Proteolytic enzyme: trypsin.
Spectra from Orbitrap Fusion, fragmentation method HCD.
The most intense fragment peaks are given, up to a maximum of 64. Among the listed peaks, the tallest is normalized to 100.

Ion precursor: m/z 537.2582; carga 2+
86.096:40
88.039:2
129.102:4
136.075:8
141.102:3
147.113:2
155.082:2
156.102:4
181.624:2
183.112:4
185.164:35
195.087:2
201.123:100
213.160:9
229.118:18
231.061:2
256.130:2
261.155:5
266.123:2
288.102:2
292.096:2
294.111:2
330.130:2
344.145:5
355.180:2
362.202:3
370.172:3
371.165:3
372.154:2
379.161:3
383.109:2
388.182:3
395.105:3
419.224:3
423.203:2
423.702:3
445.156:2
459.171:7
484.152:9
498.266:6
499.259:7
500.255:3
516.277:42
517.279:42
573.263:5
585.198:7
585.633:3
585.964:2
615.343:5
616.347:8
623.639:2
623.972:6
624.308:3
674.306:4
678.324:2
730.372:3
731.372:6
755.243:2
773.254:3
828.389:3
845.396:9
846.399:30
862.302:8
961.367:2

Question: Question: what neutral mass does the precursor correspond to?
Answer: In daltons, 1072.502, from (m/z − 1.00728) × 2.

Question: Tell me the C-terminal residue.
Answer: K (lysine).

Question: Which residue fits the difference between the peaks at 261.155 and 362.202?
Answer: The spacing of 101.047 matches threonine (T), whose residue mass is 101.048.

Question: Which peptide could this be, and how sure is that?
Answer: DIDDVPGTNK (0.99)

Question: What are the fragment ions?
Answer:
201.123 a2
516.277 y5
86.096 imm. L/I
229.118 b2
845.396 y8
459.171 b4
498.266 y5-H2O
615.343 y6
261.155 y2
344.145 b3
129.102 y1-H2O
370.172 internal PGTN
419.224 y4
730.372 y7
362.202 y3
88.039 a1
330.130 internal DDV
423.203 y8++
147.113 y1
231.061 internal DD
256.130 internal PGT
155.082 internal PG

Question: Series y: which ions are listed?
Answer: y1, y2, y3, y4, y5, y6, y7 and y8.